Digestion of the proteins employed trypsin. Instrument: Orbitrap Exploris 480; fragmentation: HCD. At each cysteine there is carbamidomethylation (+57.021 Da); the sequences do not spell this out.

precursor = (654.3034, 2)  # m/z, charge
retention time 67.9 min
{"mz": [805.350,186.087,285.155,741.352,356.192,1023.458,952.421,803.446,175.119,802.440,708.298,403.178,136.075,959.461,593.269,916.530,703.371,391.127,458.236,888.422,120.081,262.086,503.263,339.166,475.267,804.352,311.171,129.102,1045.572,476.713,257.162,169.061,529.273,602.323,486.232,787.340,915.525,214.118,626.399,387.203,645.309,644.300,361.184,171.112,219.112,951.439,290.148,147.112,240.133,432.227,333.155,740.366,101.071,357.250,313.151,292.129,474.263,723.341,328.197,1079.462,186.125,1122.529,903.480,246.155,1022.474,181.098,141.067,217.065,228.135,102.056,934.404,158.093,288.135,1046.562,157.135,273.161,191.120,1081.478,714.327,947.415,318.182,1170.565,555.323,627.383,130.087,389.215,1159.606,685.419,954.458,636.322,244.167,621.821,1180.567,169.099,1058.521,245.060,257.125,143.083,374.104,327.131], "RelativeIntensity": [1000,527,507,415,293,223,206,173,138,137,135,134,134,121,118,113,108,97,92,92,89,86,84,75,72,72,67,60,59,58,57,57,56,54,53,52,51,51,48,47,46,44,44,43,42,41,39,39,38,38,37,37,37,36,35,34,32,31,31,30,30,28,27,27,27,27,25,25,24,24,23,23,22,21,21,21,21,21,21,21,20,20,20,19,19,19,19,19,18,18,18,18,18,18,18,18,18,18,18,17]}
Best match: ANVAFPN(+0.98)GM(+15.99)VDR - 0.99
PTMs: deamidation on N7 and oxidation on M9
Chemical formula: C55H86N16O19S
Theoretical neutral mass: 1306.5976 Da
Explained intensity: 66%
Backbone bonds with an ion: 9 of 11
Order not shown by the fragments: A1-N2, G8-M9
Peak identities:
| m/z | ion |
|---|---|
| 805.350 | y7 |
| 186.087 | b2 |
| 285.155 | b3 |
| 741.352 | y7-CH4SO |
| 356.192 | b4 |
| 1023.458 | y9 |
| 952.421 | y8 |
| 175.119 | y1 |
| 708.298 | y6 |
| 403.178 | y7^2 |
| 959.461 | y9-CH4SO |
| 593.269 | y5 |
| 888.422 | y8-CH4SO |
| 120.081 | immonium F |
| 503.263 | b5 |
| 339.166 | b4-NH3 |
| 475.267 | a5 |
| 476.713 | y8^2 |
| 257.162 | a3 |
| 169.061 | b2-NH3 |
| 529.273 | y5-CH4SO |
| 486.232 | b5-NH3 |
| 787.340 | y7-H2O |
| 214.118 | int(NV) |
| 644.300 | y6-CH4SO |
| 171.112 | int(VA) |
| 219.112 | int(AF) |
| 290.148 | y2 |
| 432.227 | int(NVAF) |
| 328.197 | a4 |
| 186.125 | int(NV-CO) |
| 1122.529 | y10 |
| 934.404 | y8-H2O |
| 158.093 | a2 |
| 191.120 | int(AF-CO) |
| 318.182 | int(VAF) |
| 389.215 | y3 |
| 1058.521 | y10-CH4SO |